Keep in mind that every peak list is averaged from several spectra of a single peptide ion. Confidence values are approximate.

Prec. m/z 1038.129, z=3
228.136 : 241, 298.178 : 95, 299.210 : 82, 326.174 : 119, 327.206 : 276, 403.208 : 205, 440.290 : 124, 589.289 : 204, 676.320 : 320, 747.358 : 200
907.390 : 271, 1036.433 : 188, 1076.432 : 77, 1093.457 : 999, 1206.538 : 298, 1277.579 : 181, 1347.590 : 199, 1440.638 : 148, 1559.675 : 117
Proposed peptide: GGIVINDSC(+57.02)QTSDPDIYAIGEC(+57.02)ASWNNR, 0.99
Modifications: carbamidomethylation on C9 and carbamidomethylation on C22
Formula: C129H198N38O48S2
Theoretical neutral mass: 3111.3662 Da
Share of listed intensity explained: 98%
Assignments:
- b3, 228.14
- a4, 299.21
- internal-PDI, 326.17
- b4, 327.21
- y3, 403.21
- b5, 440.29
- y4, 589.29
- y5, 676.32
- y6, 747.36
- y7, 907.39
- y8, 1036.43
- y9-NH3, 1076.43
- y9, 1093.46
- y10, 1206.54
- y11, 1277.58
- b13, 1347.59
- y12, 1440.64
- b15, 1559.68

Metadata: The material is from Escherichia coli. Peptides were fragmented with HCD.